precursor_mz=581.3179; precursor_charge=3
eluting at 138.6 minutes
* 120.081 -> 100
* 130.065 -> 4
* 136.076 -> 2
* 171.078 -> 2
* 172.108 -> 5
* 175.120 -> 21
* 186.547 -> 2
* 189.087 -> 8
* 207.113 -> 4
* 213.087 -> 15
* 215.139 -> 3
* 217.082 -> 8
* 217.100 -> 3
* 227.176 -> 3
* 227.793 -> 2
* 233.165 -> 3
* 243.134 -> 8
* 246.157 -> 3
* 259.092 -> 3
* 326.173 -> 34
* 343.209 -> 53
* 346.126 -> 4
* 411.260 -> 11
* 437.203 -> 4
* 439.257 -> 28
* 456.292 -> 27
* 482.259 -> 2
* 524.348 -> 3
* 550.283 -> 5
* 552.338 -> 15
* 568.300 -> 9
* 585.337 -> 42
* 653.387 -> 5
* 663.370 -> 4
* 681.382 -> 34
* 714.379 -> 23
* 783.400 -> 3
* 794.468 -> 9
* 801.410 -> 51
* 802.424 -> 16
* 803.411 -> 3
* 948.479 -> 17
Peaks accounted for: 120.081: F immonium, 172.108: y3^2, 175.120: y1, 189.087: int SE-28, 213.087: b2, 215.139: int IE-28, 217.082: int SE, 227.176: int LL, 243.134: int IE, 246.157: y2, 259.092: int EE, 326.173: b3, 343.209: y3, 346.126: int SEE, 411.260: a4, 439.257: b4, 456.292: y4, 524.348: a5, 552.338: b5, 585.337: y5, 653.387: a6, 663.370: b6-18, 681.382: b6, 714.379: y6, 783.400: y7-18, 794.468: b7, 801.410: y7, 948.479: y8
Interpretation: PDLLIELFSEEIPAR (0.99)
Modifications: none
Precursor mass error: +1.2 ppm
Explained intensity: 90%
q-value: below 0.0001
Source protein: Glycine--tRNA ligase beta subunit (glyS, A1AZF8)
Residues: 2-16
Species: Paracoccus denitrificans
Stretches of unproven order: P1-D2

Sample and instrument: The biological material was derived from Paracoccus denitrificans PD1222. The study asks how marine Proteobacteria assimilate glyoxylate derived from glycolate, and proposes the β-hydroxyaspartate cycle. The proteome of Paracoccus denitrificans grown on glycolate was compared with growth on succinate, with four replicate cultures per carbon source. Enzyme: trypsin. Spectrometer: Q Exactive.